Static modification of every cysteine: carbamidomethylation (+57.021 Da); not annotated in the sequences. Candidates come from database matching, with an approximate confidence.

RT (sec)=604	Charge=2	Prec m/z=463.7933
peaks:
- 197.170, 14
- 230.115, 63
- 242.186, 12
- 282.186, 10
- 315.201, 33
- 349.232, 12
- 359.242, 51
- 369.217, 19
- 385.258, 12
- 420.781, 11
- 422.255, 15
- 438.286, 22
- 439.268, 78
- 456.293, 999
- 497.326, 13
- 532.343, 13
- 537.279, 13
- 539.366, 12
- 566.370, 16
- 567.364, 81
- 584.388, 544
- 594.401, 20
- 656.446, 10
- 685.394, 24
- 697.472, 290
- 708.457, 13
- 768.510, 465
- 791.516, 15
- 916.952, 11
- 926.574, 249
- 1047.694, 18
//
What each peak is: 359.242 y3, 456.293 y4, 584.388 y5, 697.472 y6, 768.510 y7, 230.115 b3, 438.286 y4-H2O, 439.268 y4-NH3, 567.364 y5-NH3, 926.574 p, 242.186 internal LK
Call: SAALKPALR (99%)
Mods: none
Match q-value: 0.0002
Organism: Homo sapiens
Stretches of unproven order: S1-A2, A7-R9

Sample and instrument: Sample species: Homo sapiens. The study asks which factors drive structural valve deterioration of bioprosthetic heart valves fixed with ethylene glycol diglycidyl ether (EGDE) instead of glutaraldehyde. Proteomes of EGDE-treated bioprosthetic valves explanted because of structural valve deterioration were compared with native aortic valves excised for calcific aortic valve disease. Proteins were digested with trypsin. Mass spectrometer: maXis.